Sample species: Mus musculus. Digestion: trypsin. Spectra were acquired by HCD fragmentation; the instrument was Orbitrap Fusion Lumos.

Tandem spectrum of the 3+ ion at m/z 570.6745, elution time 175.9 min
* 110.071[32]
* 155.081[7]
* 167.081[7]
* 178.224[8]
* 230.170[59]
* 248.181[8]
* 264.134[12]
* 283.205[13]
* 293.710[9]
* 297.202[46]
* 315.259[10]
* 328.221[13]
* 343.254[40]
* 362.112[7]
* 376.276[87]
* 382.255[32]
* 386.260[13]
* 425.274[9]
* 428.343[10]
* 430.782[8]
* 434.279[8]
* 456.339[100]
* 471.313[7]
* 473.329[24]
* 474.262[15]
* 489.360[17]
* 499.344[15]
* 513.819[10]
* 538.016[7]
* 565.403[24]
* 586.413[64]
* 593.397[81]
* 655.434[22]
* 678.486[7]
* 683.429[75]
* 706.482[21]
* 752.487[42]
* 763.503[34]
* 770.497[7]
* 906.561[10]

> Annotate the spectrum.
376.276: y1 +K[TMT6plex]
489.360: y2 +L
586.413: y3 +P
293.710: y3^2+
474.262: y6^2+ +PPS[Phospho]
343.254: b1 +[TMT6plex]-L
456.339: b2 +L
593.397: b3 +H
297.202: b3^2+
706.482: b4 +L
763.503: b5 +G
382.255: b5^2+
430.782: b6^2+ +P
655.434: y4-98
328.221: y4-98^2+
752.487: y5-98
425.274: y6-98^2+
906.561: y7-98
513.819: b8-98^2+
315.259: a1
428.343: a2
565.403: a3
678.486: a4
538.016: p-98^3+
155.081: int GP
362.112: int PPS[Phospho]
110.071: imm(H)
230.170: whole tag

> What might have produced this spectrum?
1. [TMT6plex]-LLHLGPPS[Phospho]PLK[TMT6plex] | very high

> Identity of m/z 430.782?
m/z 430.782 = b6^2+; the first 6 residues (LLHLGP), charge 2+.

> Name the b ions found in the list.
b1, b2, b3, b4, b5 and b6.

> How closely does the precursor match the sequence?
Expected m/z 570.6755; deviation -1.8 ppm.